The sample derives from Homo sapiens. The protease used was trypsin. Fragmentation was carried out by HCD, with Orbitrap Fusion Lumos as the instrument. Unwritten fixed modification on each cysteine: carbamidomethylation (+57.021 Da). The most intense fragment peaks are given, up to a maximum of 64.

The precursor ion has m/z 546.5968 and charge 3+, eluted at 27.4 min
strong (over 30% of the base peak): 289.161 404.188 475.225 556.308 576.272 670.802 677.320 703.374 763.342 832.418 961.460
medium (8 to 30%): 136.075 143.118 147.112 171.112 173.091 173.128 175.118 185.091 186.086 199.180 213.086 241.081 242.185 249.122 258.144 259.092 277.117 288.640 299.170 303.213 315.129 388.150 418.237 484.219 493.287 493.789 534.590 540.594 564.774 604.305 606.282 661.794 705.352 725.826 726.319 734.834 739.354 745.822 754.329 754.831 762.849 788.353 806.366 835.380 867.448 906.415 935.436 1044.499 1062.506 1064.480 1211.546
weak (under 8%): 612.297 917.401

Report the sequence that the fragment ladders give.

At charge 3+, a precursor m/z of 546.5968 gives a neutral mass of 1636.769 Da.

y series from the C-terminal end, starting value H2O + H+ (19.018):
y1 175.118: +156.100 = R
y2 289.161: +114.043 = N
y3 404.188: +115.027 = D
y4 475.225: +71.037 = A
y5 576.272: +101.047 = T
y6 677.320: +101.048 = T
y7 806.366: +129.046 = E
Last y -> MH+ (whole peptide): 831.41 = a gap of unknown composition

The b ions, taken from the N-terminus, build up from a proton (1.007):
b2 242.185: +241.178 = possibly K + L/I
b(n) 556.308: +314.123 = possibly Q + W
b(n) 703.374: +147.066 = F
b(n) 832.418: +129.044 = E
b(n) 961.460: +129.042 = E
b(n) 1062.506: +101.046 = T

Reading, N- to C-terminus: <241.178><314.123>FEETTADNR (unresolved stretches are given as masses).

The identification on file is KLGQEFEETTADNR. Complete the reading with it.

KL weighs 241.179, for the gap of 241.178.
GQE weighs 314.123, for the gap of 314.123.
Peptide mass: 1636.769 Da (calculated).

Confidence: 99%
Peak labels:
  143.118 internal LG-CO
  171.112 internal LG
  173.091 internal TA
  175.118 y1
  186.086 internal GQ
  241.081 internal EE-H2O
  242.185 b2
  249.122 internal EF-CO
  259.092 internal EE
  277.117 internal EF
  288.640 y5++
  289.161 y2
  299.170 internal LGQ
  315.129 internal GQE
  404.188 y3
  475.225 y4
  540.594 p-H2O+++
  556.308 b5
  576.272 y5
  677.320 y6
  703.374 b6
  788.353 y7-H2O
  806.366 y7
  832.418 b7
  917.401 y8-H2O
  961.460 b8
  1044.499 b9-H2O
  1062.506 b9